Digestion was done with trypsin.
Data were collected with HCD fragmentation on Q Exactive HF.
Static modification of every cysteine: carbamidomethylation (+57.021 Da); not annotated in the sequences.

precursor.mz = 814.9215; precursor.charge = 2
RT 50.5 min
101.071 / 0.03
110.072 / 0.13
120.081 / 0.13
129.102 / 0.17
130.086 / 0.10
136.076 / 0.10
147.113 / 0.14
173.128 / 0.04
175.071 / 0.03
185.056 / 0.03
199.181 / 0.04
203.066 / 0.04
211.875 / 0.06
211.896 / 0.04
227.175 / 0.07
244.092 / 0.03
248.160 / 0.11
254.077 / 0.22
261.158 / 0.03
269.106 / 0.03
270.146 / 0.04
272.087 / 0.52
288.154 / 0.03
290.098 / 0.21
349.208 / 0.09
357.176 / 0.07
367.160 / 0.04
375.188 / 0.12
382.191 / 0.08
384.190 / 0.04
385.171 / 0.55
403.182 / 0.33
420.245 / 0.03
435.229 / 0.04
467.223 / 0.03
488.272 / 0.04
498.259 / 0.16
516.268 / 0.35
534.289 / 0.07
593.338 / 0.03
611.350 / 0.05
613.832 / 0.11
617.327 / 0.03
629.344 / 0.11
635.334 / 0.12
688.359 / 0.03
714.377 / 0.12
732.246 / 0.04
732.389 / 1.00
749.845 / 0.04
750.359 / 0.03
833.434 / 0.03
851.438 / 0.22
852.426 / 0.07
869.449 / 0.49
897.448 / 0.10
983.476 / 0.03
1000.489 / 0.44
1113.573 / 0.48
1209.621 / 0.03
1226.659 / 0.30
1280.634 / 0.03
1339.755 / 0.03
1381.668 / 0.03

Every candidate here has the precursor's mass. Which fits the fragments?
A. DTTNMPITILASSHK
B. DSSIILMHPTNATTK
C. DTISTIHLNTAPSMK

Answer: B (DSSIILMHPTNATTK). Matched b and y ions: 1 for A, 22 for B and 2 for C.

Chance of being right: 0.99
Matched peaks: imm. H (110.07), y1-H2O (129.10), y1-NH3 (130.09), y1 (147.11), a2 (175.07), b2-H2O (185.06), int II-CO (199.18), b2 (203.07), int II (227.18), y2 (248.16), int MH (269.11), int SSI-H2O (270.15), b3-H2O (272.09), int SSI (288.15), b3 (290.10), y3 (349.21), a4 (375.19), int LMH (382.19), int PTNA (384.19), b4-H2O (385.17), b4 (403.18), y4 (420.25), y8(2+) (435.23), a5 (488.27), b5-H2O (498.26), b5 (516.27), y5 (534.29), y11(2+) (613.83), y6-H2O (617.33), b6 (629.34), y6 (635.33), y7-H2O (714.38), y7 (732.39), y8-H2O (851.44), y8-NH3 (852.43), y8 (869.45), b8 (897.45), y9 (1000.49), y10 (1113.57), y11-NH3 (1209.62), y11 (1226.66), b12 (1280.63), y12 (1339.76), b13 (1381.67)